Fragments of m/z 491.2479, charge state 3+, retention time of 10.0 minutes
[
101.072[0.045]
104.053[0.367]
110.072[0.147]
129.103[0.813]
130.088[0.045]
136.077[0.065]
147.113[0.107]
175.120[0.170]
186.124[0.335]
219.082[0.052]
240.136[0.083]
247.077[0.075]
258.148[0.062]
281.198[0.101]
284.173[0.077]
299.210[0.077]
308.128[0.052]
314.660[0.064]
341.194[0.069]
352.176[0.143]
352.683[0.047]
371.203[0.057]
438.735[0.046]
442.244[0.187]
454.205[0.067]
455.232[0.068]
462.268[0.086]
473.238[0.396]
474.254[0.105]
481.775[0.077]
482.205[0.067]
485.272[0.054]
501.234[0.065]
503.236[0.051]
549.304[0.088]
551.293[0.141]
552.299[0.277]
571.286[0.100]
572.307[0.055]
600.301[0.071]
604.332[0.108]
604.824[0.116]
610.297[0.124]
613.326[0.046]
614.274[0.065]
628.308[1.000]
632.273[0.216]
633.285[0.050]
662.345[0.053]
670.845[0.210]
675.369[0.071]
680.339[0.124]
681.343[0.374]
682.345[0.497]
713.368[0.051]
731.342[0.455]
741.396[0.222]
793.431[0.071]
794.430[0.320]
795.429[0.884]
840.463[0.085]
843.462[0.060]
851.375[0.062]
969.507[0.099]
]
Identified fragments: y1 at 147.113 | y2 at 284.173 | y3 at 341.194 | y4 at 442.244 | y5 at 571.286 | y6 at 628.308 | y6++ at 314.660 | y7 at 741.396 | y7++ at 371.203 | y8 at 840.463 | y9 at 969.507 | y10++ at 549.304 | y11++ at 613.326 | y12++ at 670.845 | b2 at 247.077 | b4 at 503.236 | b5 at 632.273 | b6 at 731.342 | y1-H2O at 129.103 | y1-NH3 at 130.088 | y6-H2O at 610.297 | y11-H2O++ at 604.332 | y11-NH3++ at 604.824 | b5-NH3++ at 308.128 | a2 at 219.082 | int(KE-H2O) at 240.136 | int(KE) at 258.148 | int(DQKE) at 501.234 | Q immonium at 101.072 | M immonium at 104.053 | H immonium at 110.072
Peptide call: MDQKEVIGETGHK, 0.99
Elemental formula: C61H102N18O22S
Cleavages seen: 12 of 12
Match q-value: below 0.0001
Protein match: Leucine--tRNA ligase (leuS, Q6LZD2)
Precursor neutral mass: 1470.722 Da
Likely also present: GKLEGGVYR, charge 2, m/z 489.78; its peaks: y1 at 175.120 | b2 at 186.124 | b3 at 299.210 | b5 at 485.272 | y5 at 551.293 | y6 at 680.339

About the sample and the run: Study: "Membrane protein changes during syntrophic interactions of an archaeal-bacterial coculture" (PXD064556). Species in the dataset: Nitratidesulfovibrio vulgaris str. Hildenborough and Methanococcus maripaludis S2. Proteins were cut into peptides with trypsin. Peptides were fragmented with HCD and the spectra were recorded on Orbitrap Exploris 480.